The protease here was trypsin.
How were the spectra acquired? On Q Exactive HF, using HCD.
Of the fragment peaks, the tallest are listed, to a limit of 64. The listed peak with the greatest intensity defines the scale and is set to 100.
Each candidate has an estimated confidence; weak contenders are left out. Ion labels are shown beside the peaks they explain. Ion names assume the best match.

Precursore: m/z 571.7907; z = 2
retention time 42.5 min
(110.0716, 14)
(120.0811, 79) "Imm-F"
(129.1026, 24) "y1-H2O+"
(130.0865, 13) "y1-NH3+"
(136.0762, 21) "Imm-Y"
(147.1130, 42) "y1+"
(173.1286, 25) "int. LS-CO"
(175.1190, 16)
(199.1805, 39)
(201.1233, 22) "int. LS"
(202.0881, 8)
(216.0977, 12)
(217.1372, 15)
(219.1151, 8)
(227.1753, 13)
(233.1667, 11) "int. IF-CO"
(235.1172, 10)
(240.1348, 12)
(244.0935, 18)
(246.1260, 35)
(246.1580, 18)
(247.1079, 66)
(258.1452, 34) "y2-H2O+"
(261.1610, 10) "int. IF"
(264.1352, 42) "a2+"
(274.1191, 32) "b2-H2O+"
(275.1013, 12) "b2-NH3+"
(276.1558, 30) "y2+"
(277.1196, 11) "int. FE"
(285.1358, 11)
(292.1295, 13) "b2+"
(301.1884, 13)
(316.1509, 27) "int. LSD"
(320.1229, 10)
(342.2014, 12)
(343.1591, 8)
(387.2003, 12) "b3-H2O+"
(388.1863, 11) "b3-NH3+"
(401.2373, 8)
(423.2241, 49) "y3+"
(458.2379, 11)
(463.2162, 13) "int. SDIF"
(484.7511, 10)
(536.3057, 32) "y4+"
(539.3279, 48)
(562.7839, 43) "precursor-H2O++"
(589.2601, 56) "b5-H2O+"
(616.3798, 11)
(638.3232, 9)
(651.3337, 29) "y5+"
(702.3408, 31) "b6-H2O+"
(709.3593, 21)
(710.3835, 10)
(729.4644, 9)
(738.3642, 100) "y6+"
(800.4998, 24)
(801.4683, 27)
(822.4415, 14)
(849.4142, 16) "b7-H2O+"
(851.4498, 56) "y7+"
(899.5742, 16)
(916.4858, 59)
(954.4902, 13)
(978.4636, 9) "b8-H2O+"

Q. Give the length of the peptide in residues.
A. Number of residues: 9.

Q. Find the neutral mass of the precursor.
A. The expression (m/z − 1.00728) × 2 evaluates to 1141.567 Da.

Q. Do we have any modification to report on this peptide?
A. No, none to report.

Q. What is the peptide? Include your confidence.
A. QYLSDIFEK, 0.99

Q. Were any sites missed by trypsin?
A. No, none.

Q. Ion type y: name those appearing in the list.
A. y1, y2, y3, y4, y5, y6 and y7.